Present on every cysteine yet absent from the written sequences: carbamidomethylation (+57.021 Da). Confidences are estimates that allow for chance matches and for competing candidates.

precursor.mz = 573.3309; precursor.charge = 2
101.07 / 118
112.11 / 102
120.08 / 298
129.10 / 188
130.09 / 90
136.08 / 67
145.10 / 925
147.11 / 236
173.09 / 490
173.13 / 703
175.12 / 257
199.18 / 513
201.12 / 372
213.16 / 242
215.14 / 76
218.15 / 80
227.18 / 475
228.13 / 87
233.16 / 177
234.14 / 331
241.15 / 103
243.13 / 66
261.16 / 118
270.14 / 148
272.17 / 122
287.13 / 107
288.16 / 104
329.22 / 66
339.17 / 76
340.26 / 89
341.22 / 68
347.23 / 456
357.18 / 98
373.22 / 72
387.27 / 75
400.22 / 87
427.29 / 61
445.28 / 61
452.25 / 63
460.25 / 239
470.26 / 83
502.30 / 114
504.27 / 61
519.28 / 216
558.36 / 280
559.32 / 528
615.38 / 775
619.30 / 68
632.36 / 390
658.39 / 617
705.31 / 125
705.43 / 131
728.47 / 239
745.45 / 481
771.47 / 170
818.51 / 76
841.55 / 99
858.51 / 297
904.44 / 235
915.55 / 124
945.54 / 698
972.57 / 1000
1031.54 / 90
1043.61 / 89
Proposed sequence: SLSSLVVSTPR 99%
Formula: C49H88N14O17 | Error: +1.8 ppm | Cleavages seen: 9 of 10 | Observed mass: 1144.647 Da | Residues whose order the peaks leave open: S1-L2
Ions assigned: 175.12 [y1]; 272.17 [y2]; 373.22 [y3]; 460.25 [y4]; 559.32 [y5]; 658.39 [y6]; 771.47 [y7]; 858.51 [y8]; 945.54 [y9]; 201.12 [b2]; 288.16 [b3]; 270.14 [b3-H2O]; 357.18 [b4-H2O]; 470.26 [b5-H2O]; 173.13 [a2]

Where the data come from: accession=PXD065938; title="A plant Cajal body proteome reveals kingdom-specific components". Taxonomy: Nicotiana benthamiana. Sample details: material: leaf nuclear fractions and isolated Cajal bodies; extract: fluorescence-activated sorted nuclei and particles, crosslink reversed; method: label-free, Orbitrap Exploris 480, top20 HCD; pooled peak list. Peptides were generated by digestion with trypsin. Multiply charged fragments may be listed at their singly charged m/z, since the data were charge-deconvoluted.